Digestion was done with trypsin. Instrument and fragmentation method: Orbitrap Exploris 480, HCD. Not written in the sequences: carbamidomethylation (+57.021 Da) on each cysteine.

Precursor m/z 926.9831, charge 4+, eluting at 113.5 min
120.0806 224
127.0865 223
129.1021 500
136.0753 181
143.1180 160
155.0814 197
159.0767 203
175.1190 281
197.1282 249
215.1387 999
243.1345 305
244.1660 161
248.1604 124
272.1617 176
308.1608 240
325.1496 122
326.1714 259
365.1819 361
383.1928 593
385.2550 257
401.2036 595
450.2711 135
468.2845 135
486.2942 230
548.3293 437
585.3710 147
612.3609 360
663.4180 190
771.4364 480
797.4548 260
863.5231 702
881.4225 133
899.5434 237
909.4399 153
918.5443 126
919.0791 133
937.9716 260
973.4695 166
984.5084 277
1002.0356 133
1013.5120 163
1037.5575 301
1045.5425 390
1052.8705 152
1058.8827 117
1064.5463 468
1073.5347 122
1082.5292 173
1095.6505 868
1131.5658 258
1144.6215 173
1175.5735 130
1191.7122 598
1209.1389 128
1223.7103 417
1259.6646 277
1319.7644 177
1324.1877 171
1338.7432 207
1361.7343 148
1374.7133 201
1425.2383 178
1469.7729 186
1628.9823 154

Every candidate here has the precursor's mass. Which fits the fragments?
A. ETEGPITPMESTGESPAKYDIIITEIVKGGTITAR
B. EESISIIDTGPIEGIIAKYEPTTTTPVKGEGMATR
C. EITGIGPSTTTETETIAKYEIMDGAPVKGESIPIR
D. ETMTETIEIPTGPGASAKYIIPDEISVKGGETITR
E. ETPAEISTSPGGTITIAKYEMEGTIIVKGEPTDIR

Which one? C, EITGIGPSTTTETETIAKYEIMDGAPVKGESIPIR. Match counts for b and y ions: 3 for A, 2 for B, 24 for C, 1 for D and 1 for E.

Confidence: 90%
Assigned peaks: y1 (175.1190); y3 (385.2550); y5 (585.3710); y7 (771.4364); y8 (899.5434); y8^2+ (450.2711); y10 (1095.6505); y10^2+ (548.3293); y12 (1223.7103); y12^2+ (612.3609); y13 (1338.7432); y14 (1469.7729); y18^2+ (1002.0356); y19^2+ (1037.5575); y21^2+ (1144.6215); y22^2+ (1209.1389); y23^2+ (1259.6646); y24^2+ (1324.1877); y25^2+ (1374.7133); y26^2+ (1425.2383); y29^3+ (1045.5425); y30^3+ (1064.5463); b2 (243.1345); b4 (401.2036); b3-H2O (326.1714); b4-H2O (383.1928); b22-NH3^2+ (1175.5735); a2 (215.1387); int. GP-CO (127.0865); int. GP (155.0814); int. TG (159.0767); int. PV (197.1282); int. ITG (272.1617); imm. Y (136.0753)
Probable second peptide in the scan: KPPVLQPLALPPELSVR, charge 2, m/z 927.56; its peaks: b6 (663.4180); y7 (797.4548); y11 (1191.7122); y12 (1319.7644); y15 (1628.9823)